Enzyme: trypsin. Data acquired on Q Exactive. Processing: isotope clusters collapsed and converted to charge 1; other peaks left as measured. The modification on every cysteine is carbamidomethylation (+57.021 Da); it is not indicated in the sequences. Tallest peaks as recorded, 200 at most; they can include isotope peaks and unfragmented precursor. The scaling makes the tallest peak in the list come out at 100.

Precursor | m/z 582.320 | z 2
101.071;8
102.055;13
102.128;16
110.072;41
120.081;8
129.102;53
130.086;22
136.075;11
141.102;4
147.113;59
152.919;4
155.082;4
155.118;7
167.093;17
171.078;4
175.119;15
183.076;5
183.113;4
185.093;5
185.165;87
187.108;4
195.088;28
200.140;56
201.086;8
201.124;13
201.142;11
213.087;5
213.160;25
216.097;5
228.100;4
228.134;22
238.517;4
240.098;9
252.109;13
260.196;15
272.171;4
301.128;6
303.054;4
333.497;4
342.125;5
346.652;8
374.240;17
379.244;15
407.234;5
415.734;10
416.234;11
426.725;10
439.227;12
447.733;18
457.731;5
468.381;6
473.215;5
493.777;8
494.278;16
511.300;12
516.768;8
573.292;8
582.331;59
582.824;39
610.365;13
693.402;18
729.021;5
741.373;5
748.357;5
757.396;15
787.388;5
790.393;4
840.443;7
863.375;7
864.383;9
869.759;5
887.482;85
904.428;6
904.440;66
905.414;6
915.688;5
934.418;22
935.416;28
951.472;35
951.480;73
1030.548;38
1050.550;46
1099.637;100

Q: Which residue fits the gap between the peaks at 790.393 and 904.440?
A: The interval measures 114.047 and matches asparagine (N), residue mass 114.043.

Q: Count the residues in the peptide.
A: 10 residues.

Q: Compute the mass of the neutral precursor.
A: Computed: 1162.625 Da. Method: (m/z − 1.00728) × 2.

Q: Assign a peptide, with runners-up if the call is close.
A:
1. IVGHM(+15.99)VHNLK [99%]

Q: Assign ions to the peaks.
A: immonium H 110.072 | y1-H2O+ 129.102 | y1-NH3+ 130.086 | y1+ 147.113 | a2+ 185.165 | b2+ 213.160 | y2+ 260.196 | int GHM(+15.99) 342.125 | y3+ 374.240 | a4+ 379.244 | b4+ 407.234 | y7-CH4SO++ 415.734 | y7-CH4SO++ iso1 416.234 | y7++ 447.733 | y4+ 511.300 | y5+ 610.365 | y6-CH4SO+ 693.402 | y6+ 757.396 | b7+ 790.393 | b8-CH4SO+ 840.443 | y8-CH4SO+ 887.482 | b8+ 904.440 | y8+ 951.480 | y9+ 1050.550

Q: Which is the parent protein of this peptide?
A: Acetyl-CoA acetyltransferase, mitochondrial (acat1, Q6AZA0), residues 387 to 396.

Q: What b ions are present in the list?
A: b2, b4, b7 and b8.